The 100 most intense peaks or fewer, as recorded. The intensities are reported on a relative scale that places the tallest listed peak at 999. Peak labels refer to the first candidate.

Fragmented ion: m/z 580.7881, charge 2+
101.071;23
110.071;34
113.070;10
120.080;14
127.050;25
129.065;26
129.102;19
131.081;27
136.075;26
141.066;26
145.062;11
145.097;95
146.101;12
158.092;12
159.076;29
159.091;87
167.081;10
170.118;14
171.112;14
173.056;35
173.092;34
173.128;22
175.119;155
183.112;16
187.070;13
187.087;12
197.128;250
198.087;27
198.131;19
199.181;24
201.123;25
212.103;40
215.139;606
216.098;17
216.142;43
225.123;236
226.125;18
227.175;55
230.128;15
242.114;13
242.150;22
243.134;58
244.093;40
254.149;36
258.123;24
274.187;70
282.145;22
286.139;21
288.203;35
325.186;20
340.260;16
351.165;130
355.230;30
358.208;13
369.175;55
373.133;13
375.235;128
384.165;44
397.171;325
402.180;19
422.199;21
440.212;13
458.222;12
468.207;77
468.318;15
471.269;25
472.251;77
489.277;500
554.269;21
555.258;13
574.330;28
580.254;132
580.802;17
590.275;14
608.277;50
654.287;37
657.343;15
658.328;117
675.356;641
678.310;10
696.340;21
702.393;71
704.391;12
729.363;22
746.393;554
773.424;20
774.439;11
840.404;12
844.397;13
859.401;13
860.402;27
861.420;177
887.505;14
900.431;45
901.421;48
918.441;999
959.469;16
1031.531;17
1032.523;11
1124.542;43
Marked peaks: y1 at 175.119, y2 at 274.187, y3 at 375.235, y4 at 489.277, y5 at 675.356, y6 at 746.393, y7 at 861.420, y8 at 918.441, y9 at 1031.531, b2 at 243.134, y1-17 at 158.092, y3-17 at 358.208, y4-18 at 471.269, y4-17 at 472.251, y5-18 at 657.343, y5-17 at 658.328, y6-17 at 729.363, y7-17 at 844.397, y8-18 at 900.431, y8-17 at 901.421, b2-18 at 225.123, b3-18 at 282.145, b4-18 at 397.171, b5-18 at 468.207, b6-18 at 654.287, a2 at 215.139, internal-GD-28 at 145.062, internal-DA-28 at 159.076, internal-LG at 171.112, internal-GD at 173.056, internal-TV-28 at 173.128, internal-TV-18 at 183.112, internal-DA at 187.070, internal-NT-18 at 198.087, internal-TV at 201.123, internal-NT at 216.098, internal-AW-28 at 230.128, internal-GDA at 244.093, internal-AW at 258.123, internal-LGD at 286.139, internal-WNT-18 at 384.165, internal-WNT at 402.180, immonium W at 159.091, a2+i at 216.142, b2-18+i at 226.125
Ranked matches:
1. ELGDAWNTVR: 99%
Mods: none | Formula: C50H77N15O17 | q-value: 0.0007 | Order not shown by the fragments: none

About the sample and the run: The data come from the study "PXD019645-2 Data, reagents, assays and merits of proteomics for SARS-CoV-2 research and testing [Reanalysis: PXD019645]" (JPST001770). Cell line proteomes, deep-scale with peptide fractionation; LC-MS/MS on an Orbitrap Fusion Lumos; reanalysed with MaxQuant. Proteins were digested with trypsin. Acquired on Orbitrap Fusion Lumos.